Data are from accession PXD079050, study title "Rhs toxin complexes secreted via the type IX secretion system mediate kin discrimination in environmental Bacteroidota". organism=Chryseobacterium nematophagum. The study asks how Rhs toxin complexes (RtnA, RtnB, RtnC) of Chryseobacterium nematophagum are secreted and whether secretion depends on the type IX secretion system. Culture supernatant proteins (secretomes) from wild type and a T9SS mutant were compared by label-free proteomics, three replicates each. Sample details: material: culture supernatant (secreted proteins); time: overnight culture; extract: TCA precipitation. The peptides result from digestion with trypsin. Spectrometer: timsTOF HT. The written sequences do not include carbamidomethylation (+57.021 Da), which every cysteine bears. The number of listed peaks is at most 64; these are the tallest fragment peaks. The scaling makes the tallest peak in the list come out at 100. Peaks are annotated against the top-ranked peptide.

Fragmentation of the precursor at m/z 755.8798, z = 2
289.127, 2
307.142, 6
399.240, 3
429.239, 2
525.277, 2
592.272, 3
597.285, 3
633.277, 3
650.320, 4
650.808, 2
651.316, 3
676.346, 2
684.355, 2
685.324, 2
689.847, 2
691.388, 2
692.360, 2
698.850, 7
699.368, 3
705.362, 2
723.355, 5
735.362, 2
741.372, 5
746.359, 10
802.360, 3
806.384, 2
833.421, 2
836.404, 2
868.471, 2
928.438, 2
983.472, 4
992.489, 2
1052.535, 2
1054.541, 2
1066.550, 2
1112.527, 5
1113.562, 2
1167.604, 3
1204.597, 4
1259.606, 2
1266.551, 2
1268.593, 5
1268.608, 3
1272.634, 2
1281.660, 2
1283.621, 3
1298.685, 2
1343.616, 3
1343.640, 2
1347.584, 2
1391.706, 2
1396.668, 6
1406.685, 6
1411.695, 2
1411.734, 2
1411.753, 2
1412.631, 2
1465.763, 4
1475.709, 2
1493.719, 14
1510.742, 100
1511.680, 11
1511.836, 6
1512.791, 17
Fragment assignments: 307.142 is y2, 592.272 is y5, 705.362 is y6, 836.404 is y7, 983.472 is y8, 1112.527 is y9, 1268.608 is y11, 698.850 is y12^2, 399.240 is b4, 806.384 is b7, 1204.597 is b11, 597.285 is y10-18^2, 689.847 is y12-18^2, 1347.584 is b12-17, 1510.742 is precursor
ID: NKGVQ(deam)FMLDAVCK
Est. probability: 0.99
PTMs: deamidation on Q5 | Formula: C65H107N17O20S2 | Monoisotopic mass: 1509.7320 Da | Precursor mass error: +8.6 ppm | Explained intensity: 46% | Bond coverage: 8 of 12 | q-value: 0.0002 | Protein's organism: Chryseobacterium nematophagum | Precursor neutral mass: 1509.745 Da | Order taken from the database: G3-V4, D9-V11, C12-K13